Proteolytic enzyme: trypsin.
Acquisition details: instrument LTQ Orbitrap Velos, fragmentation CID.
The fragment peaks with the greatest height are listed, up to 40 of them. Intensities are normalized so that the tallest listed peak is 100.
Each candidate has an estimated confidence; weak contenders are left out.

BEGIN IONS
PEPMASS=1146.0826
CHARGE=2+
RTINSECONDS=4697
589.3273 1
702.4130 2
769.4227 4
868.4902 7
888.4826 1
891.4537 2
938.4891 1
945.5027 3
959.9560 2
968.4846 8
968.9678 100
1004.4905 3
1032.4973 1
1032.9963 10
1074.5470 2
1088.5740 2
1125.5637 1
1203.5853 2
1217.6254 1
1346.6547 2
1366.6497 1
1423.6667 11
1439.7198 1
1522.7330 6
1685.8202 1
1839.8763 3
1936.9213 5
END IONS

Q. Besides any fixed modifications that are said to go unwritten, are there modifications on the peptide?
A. Yes. Present: deamidation on Q16.

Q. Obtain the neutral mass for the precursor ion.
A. In daltons, 2290.151, from (m/z − 1.00728) × 2.

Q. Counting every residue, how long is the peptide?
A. The peptide has 22 residues.

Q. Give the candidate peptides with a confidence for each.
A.
* LIGAPPGYVGYEEGGQ(deam)LTEAIR, 0.95

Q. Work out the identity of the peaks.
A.
ion	m/z
y5	589.33
y6	702.41
y8	888.48
y9	945.50
y10	1074.55
y11	1203.59
y12	1366.65
y13	1423.67
y14	1522.73
y15	1685.82
y17	1839.88
y18	1936.92
y18²⁺	968.97
y19²⁺	1004.49
y20²⁺	1033.00
b8	769.42
b9	868.49
b11	1088.57
b12	1217.63
b13	1346.65
y18-H2O²⁺	959.96

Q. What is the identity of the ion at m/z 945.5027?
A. The ion at m/z 945.5027 is y9, corresponding to the last 9 residues (GGQLTEAIR), charge 1+.

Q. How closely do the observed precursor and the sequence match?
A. Computed m/z 1146.0813, giving +1.1 ppm error.